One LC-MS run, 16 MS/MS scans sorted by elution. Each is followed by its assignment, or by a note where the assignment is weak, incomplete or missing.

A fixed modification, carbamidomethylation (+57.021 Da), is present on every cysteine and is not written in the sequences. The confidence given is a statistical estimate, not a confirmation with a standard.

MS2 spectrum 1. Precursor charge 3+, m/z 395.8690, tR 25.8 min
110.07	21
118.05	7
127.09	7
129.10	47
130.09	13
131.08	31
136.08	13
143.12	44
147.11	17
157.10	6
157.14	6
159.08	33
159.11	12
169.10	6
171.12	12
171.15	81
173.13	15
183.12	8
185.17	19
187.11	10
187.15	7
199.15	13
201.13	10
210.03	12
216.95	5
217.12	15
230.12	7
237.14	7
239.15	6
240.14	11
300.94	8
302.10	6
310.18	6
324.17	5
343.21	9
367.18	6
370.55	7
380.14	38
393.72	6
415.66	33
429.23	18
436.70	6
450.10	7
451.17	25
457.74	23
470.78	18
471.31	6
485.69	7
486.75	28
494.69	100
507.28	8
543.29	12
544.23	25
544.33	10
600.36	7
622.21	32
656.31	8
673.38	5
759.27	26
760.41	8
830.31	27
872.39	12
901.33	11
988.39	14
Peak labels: -
First choice: unknown

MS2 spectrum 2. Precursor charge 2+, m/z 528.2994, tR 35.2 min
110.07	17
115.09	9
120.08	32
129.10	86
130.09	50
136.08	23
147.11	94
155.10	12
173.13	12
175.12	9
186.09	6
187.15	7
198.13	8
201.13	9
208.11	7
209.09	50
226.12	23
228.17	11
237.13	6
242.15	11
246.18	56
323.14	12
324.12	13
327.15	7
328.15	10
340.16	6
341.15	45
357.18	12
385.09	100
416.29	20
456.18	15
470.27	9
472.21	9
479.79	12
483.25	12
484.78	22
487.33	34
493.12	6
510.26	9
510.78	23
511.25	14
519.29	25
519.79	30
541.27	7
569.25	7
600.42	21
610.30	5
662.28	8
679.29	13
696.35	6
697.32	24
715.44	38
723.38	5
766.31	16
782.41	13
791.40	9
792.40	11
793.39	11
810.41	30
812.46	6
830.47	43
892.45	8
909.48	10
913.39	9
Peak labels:
129.10 → y1-H2O+
130.09 → y1-NH3+
147.11 → y1+
198.13 → a2+
208.11 → b2-H2O+
209.09 → b2-NH3+
226.12 → b2+
228.17 → y2-H2O+
242.15 → internal-IAG
246.18 → y2+
323.14 → b3-H2O+
324.12 → b3-NH3+
340.16 → b7-H2O++
341.15 → b3+
357.18 → internal-DIAG
416.29 → y4+
456.18 → b4+
479.79 → y9++
487.33 → y5+
519.29 → precursor-H2O++
519.79 → precursor-NH3++
600.42 → y6+
697.32 → b7+
715.44 → y7+
782.41 → a8+
792.40 → b8-H2O+
793.39 → b8-NH3+
810.41 → b8+
812.46 → y8-H2O+
830.47 → y8+
892.45 → b9-NH3+
909.48 → b9+
First choice: N(-17.03)KDDIAGIVK
Conf.: probable, 90%
Molecular formula: C46H78N12O16; Explained intensity: 65%

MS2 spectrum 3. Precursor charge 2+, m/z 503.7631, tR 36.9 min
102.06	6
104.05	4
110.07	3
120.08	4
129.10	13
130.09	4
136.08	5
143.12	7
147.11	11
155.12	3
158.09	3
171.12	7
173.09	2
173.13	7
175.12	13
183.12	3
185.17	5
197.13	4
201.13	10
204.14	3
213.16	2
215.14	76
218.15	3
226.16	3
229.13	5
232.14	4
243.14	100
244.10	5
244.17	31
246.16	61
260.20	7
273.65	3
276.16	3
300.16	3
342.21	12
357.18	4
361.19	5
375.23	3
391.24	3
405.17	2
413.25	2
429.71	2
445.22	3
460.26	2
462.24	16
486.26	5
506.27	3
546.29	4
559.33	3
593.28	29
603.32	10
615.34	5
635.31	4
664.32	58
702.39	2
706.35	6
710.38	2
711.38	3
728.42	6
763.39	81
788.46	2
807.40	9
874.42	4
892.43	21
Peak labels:
102.06 → imm E
104.05 → imm M
143.12 → internal-VA-CO
158.09 → y1-NH3+
171.12 → internal-VA
175.12 → y1+
215.14 → a2+
229.13 → y2-NH3+
243.14 → b2+
246.16 → y2+
300.16 → internal-EVA
342.21 → b3+
361.19 → y3+
413.25 → b4+
462.24 → y4+
593.28 → y5+
664.32 → y6+
763.39 → y7+
874.42 → y8-H2O+
892.43 → y8+
First choice: IEVAMTDAR at M+1
Conf.: secure, 99%
Molecular formula: C41H72N12O15S; Explained intensity: 70%; Organism: Carnobacterium divergens

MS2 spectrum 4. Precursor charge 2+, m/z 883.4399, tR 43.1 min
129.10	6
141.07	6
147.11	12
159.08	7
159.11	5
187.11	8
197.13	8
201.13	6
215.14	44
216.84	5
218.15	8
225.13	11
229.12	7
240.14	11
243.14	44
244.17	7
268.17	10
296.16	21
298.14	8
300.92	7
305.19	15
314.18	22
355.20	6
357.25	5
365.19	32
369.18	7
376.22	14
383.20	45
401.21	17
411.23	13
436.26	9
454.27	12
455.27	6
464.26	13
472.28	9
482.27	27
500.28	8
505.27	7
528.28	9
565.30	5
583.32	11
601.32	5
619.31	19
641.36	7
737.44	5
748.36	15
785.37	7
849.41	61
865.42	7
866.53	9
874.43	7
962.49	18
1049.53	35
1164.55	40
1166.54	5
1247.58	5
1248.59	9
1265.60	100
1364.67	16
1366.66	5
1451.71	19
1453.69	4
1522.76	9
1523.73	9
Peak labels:
129.10 → y1-H2O+
141.07 → internal-AS-H2O
147.11 → y1+
159.08 → internal-AS
159.11 → internal-SV-CO
187.11 → internal-SV
201.13 → y2-NH3+
215.14 → a2+
218.15 → y2+
225.13 → b2-H2O+
243.14 → b2+
296.16 → b3-H2O+
305.19 → y3+
314.18 → b3+
376.22 → y4+
383.20 → b4-H2O+
401.21 → b4+
472.28 → a5+
482.27 → b5-H2O+
500.28 → b5+
505.27 → y5+
583.32 → b6-H2O+
619.31 → y6+
748.36 → y7+
785.37 → b8-H2O+
849.41 → y8+
874.43 → precursor-NH3++
962.49 → y9+
1049.53 → y10+
1164.55 → y11+
1247.58 → y12-H2O+
1248.59 → y12-H2O+ 13C
1265.60 → y12+
1364.67 → y13+
1451.71 → y14+
First choice: ELASVTDSITENEASAK at M+1
Conf.: secure, 99%
Molecular formula: C72H121N19O32; Explained intensity: 74%

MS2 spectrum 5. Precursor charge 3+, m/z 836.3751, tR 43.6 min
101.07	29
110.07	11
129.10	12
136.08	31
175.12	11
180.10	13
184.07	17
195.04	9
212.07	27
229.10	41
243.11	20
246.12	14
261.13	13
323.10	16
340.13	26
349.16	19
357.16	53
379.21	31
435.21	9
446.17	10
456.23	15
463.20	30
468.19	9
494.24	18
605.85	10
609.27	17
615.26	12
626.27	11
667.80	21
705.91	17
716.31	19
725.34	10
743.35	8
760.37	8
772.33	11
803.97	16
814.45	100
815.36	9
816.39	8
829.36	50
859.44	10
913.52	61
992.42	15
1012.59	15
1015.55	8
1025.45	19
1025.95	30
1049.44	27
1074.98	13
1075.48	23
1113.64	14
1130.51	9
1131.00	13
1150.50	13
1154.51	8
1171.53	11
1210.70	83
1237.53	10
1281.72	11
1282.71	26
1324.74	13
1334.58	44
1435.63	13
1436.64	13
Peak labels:
101.07 → imm Q
110.07 → imm H
136.08 → imm Y
175.12 → y1+
212.07 → b2-NH3+
229.10 → b2+
243.11 → internal-NQ
340.13 → b3-NH3+
357.16 → b3+
379.21 → y3+
456.23 → b4+
468.19 → internal-SDQH
494.24 → y4+
609.27 → y5+
667.80 → y12++
772.33 → y6+
829.36 → y7+
992.42 → y8+
1025.45 → y18++
1025.95 → y18++ 13C
1049.44 → y9+
1074.98 → y19++
1075.48 → y19++ 13C
1150.50 → y10+
1154.51 → b10-NH3+
1171.53 → b10+
1237.53 → y11+
1334.58 → y12+
1435.63 → y13+
1436.64 → y13+ 13C
First choice: NNQVSDQHFTPSTGYGYDDFGR at M+2
Conf.: secure, 99%
Molecular formula: C108H149N31O39; Explained intensity: 50%

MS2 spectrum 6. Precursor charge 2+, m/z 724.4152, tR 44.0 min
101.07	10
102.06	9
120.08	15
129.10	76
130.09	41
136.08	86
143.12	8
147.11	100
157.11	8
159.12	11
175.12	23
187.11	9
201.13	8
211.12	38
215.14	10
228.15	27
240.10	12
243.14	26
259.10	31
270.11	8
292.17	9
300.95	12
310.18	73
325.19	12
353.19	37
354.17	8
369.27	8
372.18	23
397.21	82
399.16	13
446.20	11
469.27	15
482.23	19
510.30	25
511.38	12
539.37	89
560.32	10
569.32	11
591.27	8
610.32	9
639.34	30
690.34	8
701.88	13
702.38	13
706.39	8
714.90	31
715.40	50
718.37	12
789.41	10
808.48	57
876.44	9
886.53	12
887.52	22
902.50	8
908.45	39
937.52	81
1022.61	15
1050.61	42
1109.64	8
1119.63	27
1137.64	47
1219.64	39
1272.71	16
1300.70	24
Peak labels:
102.06 → imm E
129.10 → y1-H2O+
130.09 → y1-NH3+
136.08 → imm Y
147.11 → y1+
201.13 → internal-IS
215.14 → internal-EI-CO
243.14 → internal-EI
270.11 → internal-PGD
292.17 → y2-H2O+
310.18 → y2+
325.19 → internal-GLPG
369.27 → b3+
397.21 → y3+
399.16 → internal-PGDE
469.27 → b9++
510.30 → y4+
511.38 → a5+
539.37 → b5+
560.32 → b11-H2O++
569.32 → b11++
639.34 → y5+
714.90 → precursor-H2O++
715.40 → precursor-NH3++
808.48 → b8+
908.45 → y8+
937.52 → b9+
1022.61 → a10+
1050.61 → b10+
1109.64 → a11+
1119.63 → b11-H2O+
1137.64 → b11+
1272.71 → y12-H2O+
1300.70 → b12+
First choice: RVIGLPGDEISYK at M+1
Conf.: secure, 99%
Molecular formula: C65H107N17O20; Explained intensity: 71%; Organism: Carnobacterium divergens

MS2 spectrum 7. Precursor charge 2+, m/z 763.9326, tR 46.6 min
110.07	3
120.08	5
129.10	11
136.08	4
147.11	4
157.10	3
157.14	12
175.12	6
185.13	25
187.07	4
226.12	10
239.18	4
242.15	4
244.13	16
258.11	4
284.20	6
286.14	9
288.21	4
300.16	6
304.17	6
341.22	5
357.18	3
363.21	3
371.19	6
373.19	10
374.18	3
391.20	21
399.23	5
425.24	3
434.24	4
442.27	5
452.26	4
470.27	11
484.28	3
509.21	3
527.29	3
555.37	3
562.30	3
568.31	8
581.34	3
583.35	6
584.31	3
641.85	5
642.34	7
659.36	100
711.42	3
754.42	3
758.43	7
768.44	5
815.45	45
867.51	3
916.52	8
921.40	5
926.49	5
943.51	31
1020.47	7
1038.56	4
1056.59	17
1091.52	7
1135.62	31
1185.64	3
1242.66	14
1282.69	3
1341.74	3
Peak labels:
129.10 → internal-VG-CO
157.10 → internal-VG
157.14 → a2+
175.12 → y1+
185.13 → b2+
187.07 → internal-GE
226.12 → internal-PGA
242.15 → internal-LQ
284.20 → b3+
286.14 → internal-VGE
300.16 → internal-GEL
341.22 → b4+
399.23 → internal-LVGE
434.24 → y4+
442.27 → a5+
452.26 → b5-H2O+
470.27 → b5+
562.30 → y6+
583.35 → b6+
659.36 → y7+
711.42 → b7+
754.42 → precursor-H2O++
758.43 → y8+
768.44 → b8+
815.45 → y9+
867.51 → b9+
926.49 → y10-NH3+
943.51 → y10+
1056.59 → y11+
1185.64 → y12+
1242.66 → y13+
1341.74 → y14+
First choice: ALVGELQGVPGASATR at M+1
Conf.: secure, 99%
Molecular formula: C65H112N20O22; Explained intensity: 65%

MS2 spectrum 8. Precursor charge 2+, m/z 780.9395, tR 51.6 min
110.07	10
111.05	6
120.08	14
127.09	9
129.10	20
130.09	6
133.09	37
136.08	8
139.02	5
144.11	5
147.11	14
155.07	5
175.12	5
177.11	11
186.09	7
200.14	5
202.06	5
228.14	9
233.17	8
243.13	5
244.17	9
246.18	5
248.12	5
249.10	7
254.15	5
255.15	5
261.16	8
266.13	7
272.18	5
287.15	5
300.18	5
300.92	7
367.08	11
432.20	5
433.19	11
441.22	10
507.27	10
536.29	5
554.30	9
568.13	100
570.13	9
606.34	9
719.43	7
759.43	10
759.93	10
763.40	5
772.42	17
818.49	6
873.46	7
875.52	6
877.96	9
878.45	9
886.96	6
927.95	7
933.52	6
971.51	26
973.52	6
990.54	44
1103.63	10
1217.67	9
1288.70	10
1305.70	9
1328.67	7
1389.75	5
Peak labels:
129.10 → y1-H2O+
130.09 → y1-NH3+
144.11 → a1+
147.11 → y1+
246.18 → y2+
255.15 → b2-H2O+
441.22 → b4-NH3+
507.27 → y4+
554.30 → b5-NH3+
606.34 → y5+
719.43 → y6+
772.42 → precursor-NH3++
818.49 → y7+
933.52 → y8+
973.52 → y9-NH3+
990.54 → y9+
1103.63 → y10+
1217.67 → y11+
1288.70 → y12+
1389.75 → y13+
First choice: (+43.01)-KTANIGDVIVCTVK
Conf.: probable, 85%
Molecular formula: C66H117N19O22S; Explained intensity: 31%

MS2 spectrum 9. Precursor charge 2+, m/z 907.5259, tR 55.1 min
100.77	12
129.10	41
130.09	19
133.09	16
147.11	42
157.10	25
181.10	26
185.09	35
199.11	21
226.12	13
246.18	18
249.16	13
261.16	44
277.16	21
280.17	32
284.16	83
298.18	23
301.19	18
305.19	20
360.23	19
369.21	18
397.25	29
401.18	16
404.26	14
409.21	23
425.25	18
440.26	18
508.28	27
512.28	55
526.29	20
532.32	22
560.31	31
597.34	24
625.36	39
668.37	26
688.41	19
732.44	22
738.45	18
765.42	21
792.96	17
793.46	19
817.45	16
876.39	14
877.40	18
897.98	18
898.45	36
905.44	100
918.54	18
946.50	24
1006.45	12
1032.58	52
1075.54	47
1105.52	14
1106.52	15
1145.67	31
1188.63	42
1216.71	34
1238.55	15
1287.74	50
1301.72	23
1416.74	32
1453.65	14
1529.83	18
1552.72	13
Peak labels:
129.10 → y1-H2O+
130.09 → y1-NH3+
147.11 → y1+
298.18 → a3+
305.19 → y3+
404.26 → y4+
409.21 → b4-H2O+
440.26 → internal-PTVAA
508.28 → b5-H2O+
526.29 → b5+
532.32 → y5+
668.37 → b7+
732.44 → y7+
792.96 → y16++
793.46 → y16++ 13C
918.54 → y9+
1032.58 → y10+
1145.67 → y11+
1216.71 → y12+
1287.74 → y13+
First choice: LDPTVAAINSVTVQVASK at M+1
Conf.: secure, 99%
Molecular formula: C79H137N21O27; Explained intensity: 32%; Organism: Carnobacterium divergens

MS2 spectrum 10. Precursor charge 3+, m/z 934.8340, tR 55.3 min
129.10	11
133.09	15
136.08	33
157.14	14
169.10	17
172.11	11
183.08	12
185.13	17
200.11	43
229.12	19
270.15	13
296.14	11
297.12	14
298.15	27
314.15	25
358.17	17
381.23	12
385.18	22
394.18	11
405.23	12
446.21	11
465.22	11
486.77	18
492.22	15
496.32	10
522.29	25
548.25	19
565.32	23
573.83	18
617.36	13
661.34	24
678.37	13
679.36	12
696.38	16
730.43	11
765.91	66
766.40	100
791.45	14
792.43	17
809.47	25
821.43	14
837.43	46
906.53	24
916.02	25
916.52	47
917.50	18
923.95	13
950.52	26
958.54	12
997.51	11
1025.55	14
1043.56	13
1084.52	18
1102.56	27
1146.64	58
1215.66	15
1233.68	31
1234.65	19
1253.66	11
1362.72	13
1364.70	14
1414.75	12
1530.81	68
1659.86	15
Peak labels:
129.10 → y1-H2O+
136.08 → imm Y
157.14 → internal-LA-CO
169.10 → internal-PA
172.11 → a2+
183.08 → b2-NH3+
185.13 → internal-LA
200.11 → b2+
229.12 → internal-VE
270.15 → internal-PAT
296.14 → b3-H2O+
297.12 → b3-NH3+
298.15 → internal-EPA
314.15 → b3+
381.23 → y3+
385.18 → internal-PAES
394.18 → b4-NH3+
465.22 → b5-NH3+
496.32 → internal-PATLI
565.32 → y5+
573.83 → y12++
678.37 → b7-H2O+
679.36 → b7-NH3+
696.38 → b7+
765.91 → y16++
766.40 → y8+
791.45 → b8-H2O+
792.43 → b8-NH3+
821.43 → y17-H2O++
837.43 → y9+
950.52 → y10+
1025.55 → b10-H2O+
1043.56 → b10+
1146.64 → y12+
1215.66 → y13-H2O+
1233.68 → y13+
1362.72 → y14+
1530.81 → y16+
1659.86 → y17+
First choice: QANPATLIYAVEPAESPVLAGGSPSPHK at M+1
Conf.: probable, 90%
Molecular formula: C125H197N33O40; Explained intensity: 67%; Organism: Carnobacterium divergens

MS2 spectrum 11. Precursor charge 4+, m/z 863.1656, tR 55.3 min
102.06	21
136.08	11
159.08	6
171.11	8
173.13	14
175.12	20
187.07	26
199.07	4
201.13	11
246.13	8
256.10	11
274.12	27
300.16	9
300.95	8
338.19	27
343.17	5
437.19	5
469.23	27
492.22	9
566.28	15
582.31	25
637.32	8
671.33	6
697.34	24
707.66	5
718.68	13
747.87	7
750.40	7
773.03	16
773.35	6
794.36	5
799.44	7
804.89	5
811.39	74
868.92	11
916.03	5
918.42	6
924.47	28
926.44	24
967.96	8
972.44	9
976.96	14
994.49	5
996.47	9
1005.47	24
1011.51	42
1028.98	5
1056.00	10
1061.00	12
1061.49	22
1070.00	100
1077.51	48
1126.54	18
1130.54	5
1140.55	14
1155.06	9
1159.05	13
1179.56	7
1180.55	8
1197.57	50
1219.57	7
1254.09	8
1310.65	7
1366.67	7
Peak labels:
102.06 → imm E
136.08 → imm Y
159.08 → internal-TG
171.11 → b2+
173.13 → internal-SL-CO
175.12 → y1+
187.07 → internal-GE
201.13 → internal-SL
300.16 → b3+
338.19 → y2+
343.17 → internal-LND
469.23 → y3+
582.31 → y4+
671.33 → b6+
697.34 → y5+
747.87 → b13++
794.36 → y6-NH3+
804.89 → b14++
811.39 → y6+
868.92 → b15++
924.47 → y7+
926.44 → b16++
967.96 → b17-H2O++
976.96 → b17++
994.49 → y8-NH3+
996.47 → b18-H2O++
1005.47 → b18++
1011.51 → y8+
1061.00 → b19-H2O++
1061.49 → b19-NH3++
1070.00 → b19++
1126.54 → b20++
1130.54 → b10+
1140.55 → y9+
1155.06 → b21++
1179.56 → y10-H2O+
1180.55 → y10-NH3+
1197.57 → y10+
1219.57 → b22++
1254.09 → b23-H2O++
1310.65 → y11+
1366.67 → b12+
First choice: LGEFSHTMLNHVQNQDTGEIGESLNDLMYR at M+1
Conf.: secure, 99%
Molecular formula: C146H226N42O51S2; Explained intensity: 76%

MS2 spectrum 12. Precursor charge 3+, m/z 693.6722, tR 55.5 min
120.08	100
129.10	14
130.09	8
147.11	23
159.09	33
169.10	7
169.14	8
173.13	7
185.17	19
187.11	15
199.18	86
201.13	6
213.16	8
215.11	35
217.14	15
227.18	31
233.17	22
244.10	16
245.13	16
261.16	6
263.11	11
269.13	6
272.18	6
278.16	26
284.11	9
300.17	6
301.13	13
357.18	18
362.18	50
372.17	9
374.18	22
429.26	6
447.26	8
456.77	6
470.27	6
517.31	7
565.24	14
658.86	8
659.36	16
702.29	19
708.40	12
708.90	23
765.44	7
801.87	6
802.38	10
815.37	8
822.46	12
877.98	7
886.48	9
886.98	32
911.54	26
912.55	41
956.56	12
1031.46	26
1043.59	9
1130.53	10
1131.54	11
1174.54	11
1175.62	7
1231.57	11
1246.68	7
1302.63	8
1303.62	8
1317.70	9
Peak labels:
120.08 → imm F
129.10 → y1-H2O+
130.09 → y1-NH3+
147.11 → y1+
159.09 → imm W
187.11 → a2+
215.11 → b2+
278.16 → y2+
362.18 → b3+
372.17 → internal-WNA
565.24 → y5+
702.29 → y6+
801.87 → y14++
802.38 → y14++ 13C
815.37 → y7+
1031.46 → y9+
1130.53 → y10+
1131.54 → y10+ 13C
1231.57 → y11+
First choice: VDFIWNATVSEIHGDDMK at M+2
Conf.: secure, 98%
Molecular formula: C92H137N23O30S; Explained intensity: 40%; Organism: Carnobacterium divergens

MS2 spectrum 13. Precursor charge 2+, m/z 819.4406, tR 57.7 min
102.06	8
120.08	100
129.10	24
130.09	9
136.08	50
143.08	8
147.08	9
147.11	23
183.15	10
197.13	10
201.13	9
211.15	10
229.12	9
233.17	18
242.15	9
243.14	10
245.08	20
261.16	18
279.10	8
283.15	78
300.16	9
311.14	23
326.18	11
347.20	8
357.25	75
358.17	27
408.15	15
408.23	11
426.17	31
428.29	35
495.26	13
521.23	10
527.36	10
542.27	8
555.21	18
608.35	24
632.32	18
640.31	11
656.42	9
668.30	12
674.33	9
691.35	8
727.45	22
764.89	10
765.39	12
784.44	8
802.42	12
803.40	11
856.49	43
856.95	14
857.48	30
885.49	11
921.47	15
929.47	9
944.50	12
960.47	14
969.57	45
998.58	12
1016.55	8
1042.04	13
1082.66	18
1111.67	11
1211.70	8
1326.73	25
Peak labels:
102.06 → imm E
120.08 → imm F
129.10 → y1-H2O+
130.09 → y1-NH3+
136.08 → imm Y
147.11 → y1+
183.15 → internal-PL-CO
201.13 → internal-EV-CO
211.15 → internal-PL
229.12 → internal-EV
243.14 → internal-EL
245.08 → internal-DE
279.10 → internal-YD
283.15 → a2+
300.16 → internal-AEV
311.14 → b2+
357.25 → y3+
358.17 → internal-DEL
408.15 → internal-YDE
426.17 → b3+
428.29 → y4+
521.23 → internal-YDEL
527.36 → y5+
555.21 → b4+
640.31 → a5+
668.30 → b5+
727.45 → y7+
856.49 → y8+
969.57 → y9+
1082.66 → y10+
1211.70 → y11+
1326.73 → y12+
First choice: FYDELIEAEVAPLK at M+1
Conf.: secure, 99%
Molecular formula: C77H117N15O24; Explained intensity: 67%; Organism: Carnobacterium divergens

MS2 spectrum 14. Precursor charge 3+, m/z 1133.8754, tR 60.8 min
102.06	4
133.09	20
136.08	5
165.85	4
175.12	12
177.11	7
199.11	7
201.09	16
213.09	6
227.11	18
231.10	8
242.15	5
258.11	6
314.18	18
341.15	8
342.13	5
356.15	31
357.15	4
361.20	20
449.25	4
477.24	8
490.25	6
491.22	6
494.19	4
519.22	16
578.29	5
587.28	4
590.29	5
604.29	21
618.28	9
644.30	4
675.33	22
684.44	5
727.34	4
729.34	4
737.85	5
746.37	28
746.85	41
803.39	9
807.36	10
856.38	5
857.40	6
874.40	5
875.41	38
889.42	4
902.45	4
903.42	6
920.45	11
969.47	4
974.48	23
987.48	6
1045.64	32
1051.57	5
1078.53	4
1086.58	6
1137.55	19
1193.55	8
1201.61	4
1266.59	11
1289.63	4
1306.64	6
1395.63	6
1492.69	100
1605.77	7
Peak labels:
102.06 → imm E
136.08 → imm Y
175.12 → y1+
199.11 → internal-PE-CO
201.09 → b2+
213.09 → internal-ET-H2O
227.11 → internal-PE
231.10 → internal-ET
242.15 → internal-IQ
258.11 → internal-QE
314.18 → b3+
356.15 → internal-PEE
361.20 → y2+
449.25 → a4+
477.24 → b4+
490.25 → y3+
494.19 → internal-YTND
519.22 → internal-PEEY
578.29 → b5+
604.29 → y4+
618.28 → internal-PEEYV
675.33 → y5+
729.34 → y6-NH3+
737.85 → y12-H2O++
746.37 → y6+
746.85 → y12++
803.39 → y13++
807.36 → b7+
857.40 → y7-H2O+
875.41 → y7+
903.42 → b8-NH3+
920.45 → b8+
974.48 → y8+
1137.55 → y9+
1193.55 → b11+
1266.59 → y10+
1306.64 → b12+
1395.63 → y11+
1492.69 → y12+
1605.77 → y13+
First choice: AEIYTNDLGTDIQETEIPEEYVEAANEWR at M+1
Conf.: secure, 98%
Molecular formula: C148H220N36O56; Explained intensity: 79%; Organism: Carnobacterium divergens

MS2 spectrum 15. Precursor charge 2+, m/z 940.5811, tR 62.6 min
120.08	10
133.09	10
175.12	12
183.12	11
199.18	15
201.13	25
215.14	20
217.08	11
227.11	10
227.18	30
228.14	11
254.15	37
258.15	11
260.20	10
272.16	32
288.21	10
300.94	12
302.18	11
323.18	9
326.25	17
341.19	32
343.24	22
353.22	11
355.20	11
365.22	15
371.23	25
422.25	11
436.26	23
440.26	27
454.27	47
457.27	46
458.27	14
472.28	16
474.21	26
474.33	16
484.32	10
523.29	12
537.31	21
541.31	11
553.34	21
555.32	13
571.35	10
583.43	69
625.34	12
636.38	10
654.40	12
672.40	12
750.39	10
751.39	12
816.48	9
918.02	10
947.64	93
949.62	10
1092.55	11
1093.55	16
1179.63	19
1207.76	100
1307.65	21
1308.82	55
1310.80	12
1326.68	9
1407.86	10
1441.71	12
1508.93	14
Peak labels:
183.12 → b2-H2O+
199.18 → internal-LI-CO
201.13 → b2+
227.18 → internal-LI
254.15 → b3-H2O+
258.15 → internal-SAV
260.20 → y2+
272.16 → b3+
302.18 → internal-TVT
343.24 → a4+
353.22 → b4-H2O+
365.22 → internal-PPGI
371.23 → b4+
454.27 → b5-H2O+
472.28 → b5+
474.33 → y9++
553.34 → b6-H2O+
571.35 → b6+
583.43 → y5+
625.34 → internal-PYPPGI
654.40 → b7-H2O+
672.40 → b7+
947.64 → y9+
1207.76 → y11+
1508.93 → y14+
First choice: ISAVTVTPYPPGIPLILK at M+1
Conf.: secure, 99%
Molecular formula: C91H151N19O23; Explained intensity: 52%

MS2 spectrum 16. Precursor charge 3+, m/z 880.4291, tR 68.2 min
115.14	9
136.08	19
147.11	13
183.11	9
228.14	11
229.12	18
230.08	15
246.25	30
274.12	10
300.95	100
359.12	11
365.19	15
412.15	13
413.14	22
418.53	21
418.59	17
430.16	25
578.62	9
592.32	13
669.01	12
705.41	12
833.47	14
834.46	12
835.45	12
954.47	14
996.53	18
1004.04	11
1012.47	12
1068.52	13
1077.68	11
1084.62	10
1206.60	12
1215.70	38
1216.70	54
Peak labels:
136.08 → imm Y
147.11 → y1+
229.12 → b2+
365.19 → y3+
592.32 → y5+
705.41 → y6+
833.47 → y7+
954.47 → y17++
996.53 → y8+
1068.52 → y19++
First choice: IDSWLDPYHDAADAAYQLVQSMK at M+2
Conf.: probable, 90%
Molecular formula: C118H173N29O38S; Explained intensity: 23%

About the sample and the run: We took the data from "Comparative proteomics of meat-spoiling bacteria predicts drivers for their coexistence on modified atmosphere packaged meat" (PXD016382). Recorded for this sample: material: bacterial cells; medium: meat simulation medium; time: exponential growth phase. The digesting enzyme was trypsin. The fragmentation method was HCD, and the measurements were made on Q Exactive HF-X.